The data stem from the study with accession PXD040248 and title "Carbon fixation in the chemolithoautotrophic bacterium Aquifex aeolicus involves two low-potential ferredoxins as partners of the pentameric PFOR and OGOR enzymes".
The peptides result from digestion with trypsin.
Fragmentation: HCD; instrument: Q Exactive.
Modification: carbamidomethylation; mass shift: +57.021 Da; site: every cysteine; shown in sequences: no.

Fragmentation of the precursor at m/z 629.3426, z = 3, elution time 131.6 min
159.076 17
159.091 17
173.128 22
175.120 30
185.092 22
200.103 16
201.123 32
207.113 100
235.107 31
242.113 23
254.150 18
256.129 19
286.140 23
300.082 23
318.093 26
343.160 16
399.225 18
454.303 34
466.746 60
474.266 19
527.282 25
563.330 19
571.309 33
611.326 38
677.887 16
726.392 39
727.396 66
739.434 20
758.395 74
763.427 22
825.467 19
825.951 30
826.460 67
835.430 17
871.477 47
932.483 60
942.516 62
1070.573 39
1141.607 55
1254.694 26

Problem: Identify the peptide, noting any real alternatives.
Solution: GTTTATVLAQAIFHEGLR
Reliability: very strong, 99%

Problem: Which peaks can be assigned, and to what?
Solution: 758.395 [y6] | 727.396 [b8-H2O] | 942.516 [y8] | 1141.607 [y10] | 871.477 [y7] | 1070.573 [y9] | 611.326 [y5] | 571.309 [y10++] | 201.123 [internal-TV] | 175.120 [y1] | 1254.694 [y11] | 527.282 [y9-NH3++] | 242.113 [b3-H2O] | 173.128 [internal-TV-CO] | 763.427 [y14++] | 474.266 [y4] | 159.076 [b2] | 200.103 [internal-AQ] | 343.160 [b4-H2O]

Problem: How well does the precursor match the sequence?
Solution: Taking 629.3425 as the calculated m/z, the error equals +0.1 ppm.

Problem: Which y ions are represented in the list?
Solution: y1, y4, y5, y6, y7, y8, y9, y10, y11 and y14.